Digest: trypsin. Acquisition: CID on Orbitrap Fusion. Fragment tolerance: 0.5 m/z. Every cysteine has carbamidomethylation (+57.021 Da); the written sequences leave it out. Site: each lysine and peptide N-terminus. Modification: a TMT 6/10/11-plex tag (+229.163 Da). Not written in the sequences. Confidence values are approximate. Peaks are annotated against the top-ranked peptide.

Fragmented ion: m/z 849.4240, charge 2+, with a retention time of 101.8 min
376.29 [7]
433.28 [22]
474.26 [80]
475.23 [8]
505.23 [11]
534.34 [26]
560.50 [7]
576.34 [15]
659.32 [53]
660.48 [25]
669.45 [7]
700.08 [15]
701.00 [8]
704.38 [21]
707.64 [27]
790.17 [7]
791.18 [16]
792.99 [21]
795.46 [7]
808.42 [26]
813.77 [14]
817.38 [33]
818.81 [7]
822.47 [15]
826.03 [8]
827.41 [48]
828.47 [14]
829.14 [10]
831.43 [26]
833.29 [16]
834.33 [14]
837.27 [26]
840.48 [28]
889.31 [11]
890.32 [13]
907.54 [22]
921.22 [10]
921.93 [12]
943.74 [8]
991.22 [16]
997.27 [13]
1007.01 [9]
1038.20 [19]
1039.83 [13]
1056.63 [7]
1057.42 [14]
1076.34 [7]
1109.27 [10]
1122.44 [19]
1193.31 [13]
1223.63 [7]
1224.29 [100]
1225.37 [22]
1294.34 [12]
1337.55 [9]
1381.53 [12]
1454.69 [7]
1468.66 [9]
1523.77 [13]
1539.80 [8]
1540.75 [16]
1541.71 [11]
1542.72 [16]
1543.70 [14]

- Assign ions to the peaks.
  {"y(4)+": 474.26, "y(7)+ +MAD": 791.18, "y(8)+ +V": 890.32, "y(9)+ +T": 991.22, "y(10)+ +M": 1122.44, "y(11)+ +A": 1193.31, "y(12)+ +T": 1294.34, "y(13)+ +S": 1381.53, "b(3)+ +SST": 505.23, "b(4)+ +A": 576.34, "b(6)+ +MT": 808.42, "b(7)+ +V": 907.54, "b(10)+ +MAD": 1224.29, "b(11)+ +L": 1337.55, "b(13)+ +GE": 1523.77, "b(6)-H2O+": 790.17, "b(7)-H2O+": 889.31, "a(2)+": 376.29, "p-H2O++": 840.48, "y(4)+ iso1": 475.23, "b(10)+ iso1": 1225.37}

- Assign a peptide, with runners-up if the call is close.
  SSTAMTVMADLGER (confident)

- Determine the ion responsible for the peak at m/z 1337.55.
  The ion b(11)+ accounts for m/z 1337.55: the first 11 residues (SSTAMTVMADL), charge 1+.

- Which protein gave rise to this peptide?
  1-acyl-sn-glycerol-3-phosphate acyltransferase beta (AGPAT2, O15120), residues 146 to 159.